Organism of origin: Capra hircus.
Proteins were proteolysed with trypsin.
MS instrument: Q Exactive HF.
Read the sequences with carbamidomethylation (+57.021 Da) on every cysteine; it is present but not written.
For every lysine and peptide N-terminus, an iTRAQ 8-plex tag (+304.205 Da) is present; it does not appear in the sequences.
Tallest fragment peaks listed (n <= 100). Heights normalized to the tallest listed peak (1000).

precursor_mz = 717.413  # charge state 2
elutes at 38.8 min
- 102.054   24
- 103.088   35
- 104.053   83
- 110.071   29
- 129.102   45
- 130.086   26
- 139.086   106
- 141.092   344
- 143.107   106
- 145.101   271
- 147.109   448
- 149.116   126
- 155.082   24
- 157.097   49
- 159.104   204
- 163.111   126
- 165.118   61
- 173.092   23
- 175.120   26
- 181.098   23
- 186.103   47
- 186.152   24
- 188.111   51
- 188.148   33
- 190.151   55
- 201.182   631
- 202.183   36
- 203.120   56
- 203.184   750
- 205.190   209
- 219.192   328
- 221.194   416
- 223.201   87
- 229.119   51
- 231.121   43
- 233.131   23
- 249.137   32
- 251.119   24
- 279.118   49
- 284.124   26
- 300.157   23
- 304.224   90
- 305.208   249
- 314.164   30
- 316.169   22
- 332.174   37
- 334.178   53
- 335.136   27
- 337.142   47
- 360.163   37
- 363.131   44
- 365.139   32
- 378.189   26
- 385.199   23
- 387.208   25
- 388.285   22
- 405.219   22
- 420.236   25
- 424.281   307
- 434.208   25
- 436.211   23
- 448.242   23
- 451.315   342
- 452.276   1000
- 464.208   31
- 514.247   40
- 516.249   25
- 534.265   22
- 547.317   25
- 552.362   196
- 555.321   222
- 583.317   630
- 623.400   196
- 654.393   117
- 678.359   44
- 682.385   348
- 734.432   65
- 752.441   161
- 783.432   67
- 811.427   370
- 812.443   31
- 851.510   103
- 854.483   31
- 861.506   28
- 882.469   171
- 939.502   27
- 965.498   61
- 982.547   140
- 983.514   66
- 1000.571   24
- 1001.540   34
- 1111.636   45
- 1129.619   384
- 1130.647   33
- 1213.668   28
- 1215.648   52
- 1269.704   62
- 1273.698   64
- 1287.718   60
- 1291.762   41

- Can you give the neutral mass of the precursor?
  Result 1432.811 Da; calc: (m/z − 1.00728) × 2.

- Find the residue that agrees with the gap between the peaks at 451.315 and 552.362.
  Gap: 101.047 | Match: threonine (T) | Residue mass: 101.048

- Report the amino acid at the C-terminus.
  The residue is lysine (K).

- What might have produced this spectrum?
  FMVEATK (99%)

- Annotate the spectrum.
  immonium E at 102.054, immonium M at 104.053, tag ion at 305.208, a1 at 424.281, y1 at 451.315, b1 at 452.276, y2 at 552.362, a2 at 555.321, b2 at 583.317, y3 at 623.400, a3 at 654.393, b3 at 682.385, y4-H2O at 734.432, y4 at 752.441, a4 at 783.432, b4 at 811.427, y5 at 851.510, b5 at 882.469, b6-H2O at 965.498, y6 at 982.547, b6 at 983.514

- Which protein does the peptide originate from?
  Serpin family B member 1 (SERPINB1, A0A452F548), residues 187 to 193 (not unique: other genes encoding it, 1).

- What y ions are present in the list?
  y1, y2, y3, y4, y5 and y6.